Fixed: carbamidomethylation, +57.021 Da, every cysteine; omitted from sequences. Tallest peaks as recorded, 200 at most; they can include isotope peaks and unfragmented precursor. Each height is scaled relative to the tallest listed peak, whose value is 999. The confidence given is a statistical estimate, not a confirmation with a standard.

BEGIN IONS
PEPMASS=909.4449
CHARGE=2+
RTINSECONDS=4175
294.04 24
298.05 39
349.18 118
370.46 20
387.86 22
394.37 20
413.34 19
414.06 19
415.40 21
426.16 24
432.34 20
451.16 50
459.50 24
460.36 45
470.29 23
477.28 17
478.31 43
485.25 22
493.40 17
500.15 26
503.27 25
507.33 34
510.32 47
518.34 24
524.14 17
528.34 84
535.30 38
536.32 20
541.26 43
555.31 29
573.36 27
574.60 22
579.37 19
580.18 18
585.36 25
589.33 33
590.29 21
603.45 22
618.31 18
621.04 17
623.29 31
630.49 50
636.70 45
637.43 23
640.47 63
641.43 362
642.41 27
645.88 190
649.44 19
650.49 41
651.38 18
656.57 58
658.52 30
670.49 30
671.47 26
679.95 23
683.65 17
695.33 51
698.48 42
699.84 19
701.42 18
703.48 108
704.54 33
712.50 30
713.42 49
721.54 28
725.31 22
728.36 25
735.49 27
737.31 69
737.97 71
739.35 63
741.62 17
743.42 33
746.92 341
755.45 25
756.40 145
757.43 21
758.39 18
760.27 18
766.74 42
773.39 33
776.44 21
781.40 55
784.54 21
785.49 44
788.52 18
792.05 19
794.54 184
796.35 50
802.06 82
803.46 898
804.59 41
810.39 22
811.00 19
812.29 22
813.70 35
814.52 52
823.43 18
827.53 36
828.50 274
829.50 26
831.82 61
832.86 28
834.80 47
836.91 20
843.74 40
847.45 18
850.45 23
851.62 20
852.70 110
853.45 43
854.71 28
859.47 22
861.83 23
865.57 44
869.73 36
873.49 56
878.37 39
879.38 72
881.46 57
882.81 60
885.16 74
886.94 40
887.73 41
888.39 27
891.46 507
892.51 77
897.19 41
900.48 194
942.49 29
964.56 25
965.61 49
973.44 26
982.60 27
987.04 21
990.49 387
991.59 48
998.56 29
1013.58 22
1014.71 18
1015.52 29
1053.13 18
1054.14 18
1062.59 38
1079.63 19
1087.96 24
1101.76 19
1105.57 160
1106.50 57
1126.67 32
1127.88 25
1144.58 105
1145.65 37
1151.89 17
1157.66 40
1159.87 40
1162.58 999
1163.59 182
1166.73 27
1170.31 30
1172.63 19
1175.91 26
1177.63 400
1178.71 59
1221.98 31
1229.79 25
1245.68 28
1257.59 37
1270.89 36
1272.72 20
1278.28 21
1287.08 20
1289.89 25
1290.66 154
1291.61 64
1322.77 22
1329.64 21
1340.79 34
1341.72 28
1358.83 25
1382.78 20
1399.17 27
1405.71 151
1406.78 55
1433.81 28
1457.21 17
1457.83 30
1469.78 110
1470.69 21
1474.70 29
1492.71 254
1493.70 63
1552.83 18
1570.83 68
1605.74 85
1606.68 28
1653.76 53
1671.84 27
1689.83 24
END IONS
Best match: IVISDKGDSFDYETTK (prob. 99%)
Mass error: +1.2 ppm
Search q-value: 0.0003
Protein match: Serine-protein kinase RsbW (rsbW, A6QIR1)
Location: 81-96
Organism: Staphylococcus aureus
Neutral mass: 1816.875 Da
Peak annotations: y3 at 349.18; y4 at 478.31; b5-H2O at 510.32; b5 at 528.34; y5 at 641.43; y5 13C at 642.41; y11^2+ at 645.88; y12^2+ at 703.48; b7 at 713.42; y6-NH3 at 739.35; y13^2+ at 746.92; y6 at 756.40; y6 13C at 757.43; y14-H2O^2+ at 794.54; y14^2+ at 803.46; b8 at 828.50; b8 13C at 829.50; precursor-H2O^2+ at 900.48; y8-NH3 at 973.44; y8 at 990.49; y8 13C at 991.59; b10 at 1062.59; y9 at 1105.57; y9 13C at 1106.50; y10-H2O at 1144.58; y10-H2O 13C at 1145.65; y10 at 1162.58; y10 13C at 1163.59; b11 at 1177.63; b11 13C at 1178.71; y11 at 1290.66; y11 13C at 1291.61; b12-H2O at 1322.77; b12 at 1340.79; b12 13C at 1341.72; y12 at 1405.71; y12 13C at 1406.78; b13 at 1469.78; b13 13C at 1470.69; y13-H2O at 1474.70; y13 at 1492.71; y13 13C at 1493.70; b14 at 1570.83; y14 at 1605.74; y14 13C at 1606.68; b15 at 1671.84

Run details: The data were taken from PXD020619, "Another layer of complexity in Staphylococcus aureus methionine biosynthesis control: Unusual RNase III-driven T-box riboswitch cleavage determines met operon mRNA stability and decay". The sample was obtained from Staphylococcus aureus subsp. aureus str. Newman. Glass-bead lysis, TCEP reduction, iodoacetamide alkylation, tryptic in-solution digest, C18 ZipTip desalting; nanoLC (20 cm C18, 180 min acetonitrile gradient) on Orbitrap Elite/Velos Pro, full scan at 60,000 resolution, top-20 CID MS/MS in ion trap. Protease for the digest: trypsin. Dissociation method: CID. Fragment tolerance: 0.5 m/z.